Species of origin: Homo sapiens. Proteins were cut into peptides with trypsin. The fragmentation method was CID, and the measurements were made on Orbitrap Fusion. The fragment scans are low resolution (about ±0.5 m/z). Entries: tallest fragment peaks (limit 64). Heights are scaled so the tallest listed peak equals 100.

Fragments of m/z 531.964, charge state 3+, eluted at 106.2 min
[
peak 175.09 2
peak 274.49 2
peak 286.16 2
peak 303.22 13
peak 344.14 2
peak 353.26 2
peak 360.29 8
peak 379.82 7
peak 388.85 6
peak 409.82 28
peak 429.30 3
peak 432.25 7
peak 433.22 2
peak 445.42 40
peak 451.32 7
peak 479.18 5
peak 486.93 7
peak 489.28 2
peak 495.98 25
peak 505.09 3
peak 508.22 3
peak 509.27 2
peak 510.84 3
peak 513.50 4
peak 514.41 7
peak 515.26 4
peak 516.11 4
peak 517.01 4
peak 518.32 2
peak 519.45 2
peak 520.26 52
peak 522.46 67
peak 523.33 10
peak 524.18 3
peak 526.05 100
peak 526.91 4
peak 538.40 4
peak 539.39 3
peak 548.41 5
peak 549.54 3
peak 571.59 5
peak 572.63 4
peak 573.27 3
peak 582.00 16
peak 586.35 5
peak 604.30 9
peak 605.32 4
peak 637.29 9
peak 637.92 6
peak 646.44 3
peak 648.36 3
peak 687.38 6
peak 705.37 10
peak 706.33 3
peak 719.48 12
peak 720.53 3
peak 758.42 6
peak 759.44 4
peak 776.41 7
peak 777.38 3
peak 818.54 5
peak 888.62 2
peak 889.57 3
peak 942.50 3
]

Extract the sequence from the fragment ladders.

Neutral mass 1592.870 Da (precursor m/z 531.964, 3+).

The y series goes from the C-terminus, and its starting value is water plus a proton (19.018):
y1 175.09: +156.07 = R
y2 303.22: +128.13 = Q
y3 432.25: +129.03 = E
y5 604.30: +172.05 = maybe A + T, or D + G; order not shown
y6 705.37: +101.07 = T
y7 776.41: +71.04 = A
From the end of the y ladder to the whole peptide (MH+): 817.47 = an unread stretch

b series, read from the N-terminus, beginning at a proton (1.007):
b2 519.45: +518.44 = maybe D + V, or L/I + T, after taking off the terminal +304.21; order not shown
b3 648.36: +128.91 = E
b4 719.48: +71.12 = A
b5 818.54: +99.06 = V
b6 889.57: +71.03 = A

That gives <518.44>EAVAT<172.05>EQR; these steps do not settle the rest.

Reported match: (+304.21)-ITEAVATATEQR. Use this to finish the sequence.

- (+304.21)-IT: calculated 518.339, observed 518.44
- AT: calculated 172.085, observed 172.05
Total: 1592.869 Da calculated, 1592.870 Da from the precursor.

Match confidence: very strong
Peak labels: {"y1": 175.09, "y2": 303.22, "y3": 432.25, "y5": 604.30, "y6": 705.37, "y6++": 353.26, "y7": 776.41, "y7++": 388.85, "y10++": 538.40, "b2": 519.45, "b3": 648.36, "b4": 719.48, "b5": 818.54, "b5++": 409.82, "b6": 889.57, "b6++": 445.42, "b7++": 495.98, "b9++": 582.00, "y2-NH3": 286.16, "y5-H2O": 586.35, "b8-H2O++": 522.46, "b10-H2O++": 637.29, "parent-H2O+++": 526.05, "y3 M+1": 433.22, "y5 M+1": 605.32, "y6 M+1": 706.33, "b4 M+1": 720.53, "y7 M+1": 777.38}